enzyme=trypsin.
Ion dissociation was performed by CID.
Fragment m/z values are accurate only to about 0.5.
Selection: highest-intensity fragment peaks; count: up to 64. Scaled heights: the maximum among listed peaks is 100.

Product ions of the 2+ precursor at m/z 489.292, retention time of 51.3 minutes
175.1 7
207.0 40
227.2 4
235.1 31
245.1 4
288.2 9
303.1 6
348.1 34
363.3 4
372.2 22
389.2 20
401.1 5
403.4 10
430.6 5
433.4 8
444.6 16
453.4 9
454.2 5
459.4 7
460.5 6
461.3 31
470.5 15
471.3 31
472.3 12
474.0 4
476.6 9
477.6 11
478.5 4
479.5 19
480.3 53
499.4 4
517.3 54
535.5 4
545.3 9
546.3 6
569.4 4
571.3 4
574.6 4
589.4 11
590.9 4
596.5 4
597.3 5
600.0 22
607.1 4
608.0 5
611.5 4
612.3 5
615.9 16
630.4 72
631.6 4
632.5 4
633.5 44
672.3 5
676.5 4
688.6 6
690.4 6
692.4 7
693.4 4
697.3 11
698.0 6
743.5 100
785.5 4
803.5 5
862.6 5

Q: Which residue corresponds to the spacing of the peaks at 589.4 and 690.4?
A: That is a gap of 101.0, so it matches threonine (T) (residue mass 101.0).

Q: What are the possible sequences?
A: SFLLQTIR - 0.99

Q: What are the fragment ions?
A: 743.5 is y6 | 630.4 is y5 | 517.3 is y4 | 480.3 is precursor-H2O++ | 207.0 is a2 | 348.1 is b3 | 461.3 is b4 | 235.1 is b2 | 372.2 is y3-NH3 or y6++ | 389.2 is y3 | 589.4 is b5 | 288.2 is y2 | 175.1 is y1 | 690.4 is b6 | 612.3 is y5-H2O | 672.3 is b6-H2O | 803.5 is b7 | 785.5 is b7-H2O | 571.3 is b5-H2O